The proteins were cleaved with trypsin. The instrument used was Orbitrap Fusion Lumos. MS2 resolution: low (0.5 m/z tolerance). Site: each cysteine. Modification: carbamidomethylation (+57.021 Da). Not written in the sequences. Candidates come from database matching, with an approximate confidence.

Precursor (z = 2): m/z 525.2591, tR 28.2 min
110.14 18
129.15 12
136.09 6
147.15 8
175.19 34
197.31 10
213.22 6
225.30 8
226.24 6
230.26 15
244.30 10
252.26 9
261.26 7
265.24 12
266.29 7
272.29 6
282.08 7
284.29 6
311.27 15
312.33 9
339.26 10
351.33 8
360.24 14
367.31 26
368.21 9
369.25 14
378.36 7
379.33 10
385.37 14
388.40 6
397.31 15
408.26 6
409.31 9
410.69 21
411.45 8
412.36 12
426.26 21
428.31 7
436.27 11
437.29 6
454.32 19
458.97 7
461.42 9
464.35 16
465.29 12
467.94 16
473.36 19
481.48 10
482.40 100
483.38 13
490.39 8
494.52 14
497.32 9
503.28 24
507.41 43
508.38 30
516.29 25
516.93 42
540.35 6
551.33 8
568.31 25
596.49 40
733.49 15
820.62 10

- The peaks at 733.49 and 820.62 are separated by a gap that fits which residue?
  Gap: 87.13 | Match: serine (S) | Residue mass: 87.03

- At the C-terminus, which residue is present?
  Residue: arginine (R).

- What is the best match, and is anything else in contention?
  {"DNSHNPPIR": "confident, 99%"}

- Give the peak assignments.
  110.14 imm H, 175.19 y1, 213.22 b2-NH3, 230.26 b2, 367.31 y3-H2O or y6²⁺, 385.37 y3, 426.26 a4, 436.27 b4-H2O, 454.32 b4, 458.97 y8-H2O²⁺, 467.94 y8²⁺, 482.40 y4, 483.38 y4 13C, 516.29 parent-H2O²⁺, 540.35 a5, 551.33 b5-NH3, 568.31 b5, 596.49 y5, 733.49 y6, 820.62 y7

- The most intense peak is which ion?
  m/z 482.40 is identified as y4, representing the last 4 residues (PPIR), charge 1+.